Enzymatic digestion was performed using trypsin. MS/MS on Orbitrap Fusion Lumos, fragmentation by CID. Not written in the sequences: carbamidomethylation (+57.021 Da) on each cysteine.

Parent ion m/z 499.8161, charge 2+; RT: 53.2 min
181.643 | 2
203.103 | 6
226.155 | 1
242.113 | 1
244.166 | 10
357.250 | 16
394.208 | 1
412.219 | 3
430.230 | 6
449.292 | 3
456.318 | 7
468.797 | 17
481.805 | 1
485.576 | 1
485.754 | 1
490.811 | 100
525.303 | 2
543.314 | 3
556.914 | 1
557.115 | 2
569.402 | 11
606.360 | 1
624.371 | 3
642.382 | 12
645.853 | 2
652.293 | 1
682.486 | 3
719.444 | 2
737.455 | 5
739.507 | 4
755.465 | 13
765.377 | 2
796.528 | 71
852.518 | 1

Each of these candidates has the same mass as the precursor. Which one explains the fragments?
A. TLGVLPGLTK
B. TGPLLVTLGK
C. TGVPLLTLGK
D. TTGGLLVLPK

It's D: TTGGLLVLPK.

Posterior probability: 99%
What each peak is:
* 490.811 = parent-18^2
* 796.528 = y8
* 357.250 = y3
* 755.465 = b8
* 642.382 = b7
* 569.402 = y5
* 244.166 = y2
* 456.318 = y4
* 203.103 = b2
* 430.230 = b5
* 737.455 = b8-18
* 739.507 = y7
* 624.371 = b7-18
* 543.314 = b6
* 412.219 = b5-18
* 449.292 = y9^2
* 682.486 = y6
* 525.303 = b6-18
* 226.155 = y2-18
* 852.518 = b9
* 242.113 = b3-18